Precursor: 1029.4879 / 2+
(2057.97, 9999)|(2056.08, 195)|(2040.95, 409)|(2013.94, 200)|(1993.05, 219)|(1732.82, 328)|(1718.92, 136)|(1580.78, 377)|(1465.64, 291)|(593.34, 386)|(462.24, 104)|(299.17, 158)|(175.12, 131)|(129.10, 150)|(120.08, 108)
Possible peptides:
1. FTNDRNEC(+57.02)IVTDFTIGR [tentative]
Precursor neutral mass: 2056.961 Da
Matched peaks:
p: 2057.97
y(5): 593.34
y(13): 1580.78
b(12): 1465.64
y(1): 175.12
imm. F: 120.08

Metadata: Source organism: Gallus gallus. Recorded for this sample: material: mitotic chromosome scaffold; silac mix: SMC2 on versus SMC2 off. Proteins were proteolysed with trypsin. For these measurements the instrument was LTQ Orbitrap Velos.